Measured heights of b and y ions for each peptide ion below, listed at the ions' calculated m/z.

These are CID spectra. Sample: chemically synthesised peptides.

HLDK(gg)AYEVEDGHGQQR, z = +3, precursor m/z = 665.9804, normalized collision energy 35
244.632	20	y4²⁺
251.150	380	b2
303.178	110	y2
304.661	60	b4²⁺
313.162	200	y5²⁺
340.180	40	b5²⁺
341.673	310	y6²⁺
366.177	110	b3
399.186	320	y7²⁺
421.711	70	b6²⁺
431.236	130	y3
463.707	170	y8²⁺
486.233	170	b7²⁺
488.258	999	y4
513.242	350	y9²⁺
535.767	100	b8²⁺
577.763	170	y10²⁺
600.288	140	b9²⁺
608.315	280	b4
625.316	340	y5
657.802	470	b10²⁺
679.352	140	b5
682.338	529	y6
686.312	70	b11²⁺
694.813	130	y12²⁺
754.842	380	b12²⁺
783.353	160	b13²⁺
797.365	460	y7
815.882	250	y13²⁺
842.416	180	b6
847.382	150	b14²⁺
873.396	939	y14²⁺
911.411	190	b15²⁺
926.407	519	y8
929.938	589	y15²⁺
971.458	300	b7
1025.476	200	y9
1070.526	110	b8
1154.518	120	y10
1199.569	80	b9
1314.596	130	b10
1317.582	50	y11
1371.618	60	b11
1388.619	20	y12

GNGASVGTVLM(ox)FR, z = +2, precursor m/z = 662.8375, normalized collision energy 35
300.130	46	b4
322.187	138	y2
387.162	31	b5
391.715	77	y6²⁺
469.223	446	y3
469.760	108	y8²⁺
486.231	92	b6
513.276	15	y9²⁺
543.252	31	b7
548.795	46	y10²⁺
577.305	77	y11²⁺
582.307	415	y4
634.327	15	y12²⁺
644.300	61	b8
681.375	169	y5
743.368	108	b9
782.423	184	y6
839.444	999	y7
856.452	77	b10
938.513	169	y8
1003.488	169	b11
1025.545	246	y9
1150.556	31	b12

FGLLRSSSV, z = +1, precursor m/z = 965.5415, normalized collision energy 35
292.150	30	y3
318.181	220	b3
379.182	20	y4
431.265	150	b4
535.283	220	y5
587.366	999	b5
648.367	200	y6
674.398	260	b6
761.452	290	y7
818.473	190	y8
848.462	959	b8

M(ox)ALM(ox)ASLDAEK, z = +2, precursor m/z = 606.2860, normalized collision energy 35
219.080	220	b2
276.155	55	y2
332.164	329	b3
347.193	165	y3
440.708	110	y8²⁺
462.219	176	y4
479.199	252	b4
497.250	274	y9²⁺
532.768	110	y10²⁺
550.236	154	b5
575.304	878	y5
637.268	55	b6
662.336	461	y6
733.373	593	y7
750.352	66	b7
865.379	121	b8
880.408	999	y8
936.417	44	b9
993.492	505	y9
1064.529	77	y10
1065.459	99	b10

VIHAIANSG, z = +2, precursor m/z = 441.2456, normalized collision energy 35
163.071	320	y2
213.160	80	b2
277.114	120	y3
348.151	200	y4
350.219	80	b3
360.214	40	b7²⁺
403.730	999	b8²⁺
421.256	160	b4
461.235	40	y5
532.273	40	y6
534.340	599	b5
605.377	440	b6
669.331	40	y7
719.420	719	b7

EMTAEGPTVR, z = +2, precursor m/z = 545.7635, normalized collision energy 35
175.119	40	y1
261.090	40	b2
274.187	20	y2
362.138	20	b3
415.722	430	y8²⁺
433.175	30	b4
472.288	200	y4
481.242	30	y9²⁺
529.309	999	y5
562.218	60	b5
619.239	30	b6
658.352	420	y6
729.389	130	y7
830.437	190	y8
916.408	10	b9

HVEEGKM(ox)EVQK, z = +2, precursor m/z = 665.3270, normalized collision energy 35
237.135	481	b2
275.171	74	y2
366.177	74	b3
374.240	74	y3
482.742	74	y8²⁺
495.220	185	b4
503.282	74	y4
528.245	111	b9²⁺
552.241	37	b5
592.274	518	b10²⁺
596.798	518	y10²⁺
650.318	333	y5
680.336	111	b6
835.434	222	y7
956.414	111	b8
964.477	148	y8
1055.483	222	b9
1093.519	999	y9
1183.541	37	b10
1192.588	37	y10

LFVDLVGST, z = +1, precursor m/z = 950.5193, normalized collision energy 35
360.228	30	b3
363.187	10	y4
475.255	100	b4
476.271	40	y5
588.339	400	b5
591.298	70	y6
687.408	999	b6
690.367	50	y7
744.429	450	b7
831.461	889	b8
837.435	60	y8

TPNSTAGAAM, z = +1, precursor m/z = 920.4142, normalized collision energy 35
313.151	68	b3
400.183	114	b4
420.191	68	y5
501.230	182	b5
521.239	340	y6
572.267	295	b6
608.271	114	y7
629.289	114	b7
700.326	659	b8
722.314	182	y8
771.363	999	b9
819.367	114	y9

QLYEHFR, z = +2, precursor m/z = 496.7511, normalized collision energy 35
175.119	50	y1
242.150	110	b2
322.187	140	y2
336.161	10	b5²⁺
376.180	230	y5²⁺
405.213	60	b3
432.722	50	y6²⁺
459.246	200	y3
534.256	20	b4
588.289	240	y4
671.315	30	b5
751.352	999	y5
818.383	20	b6
864.436	10	y6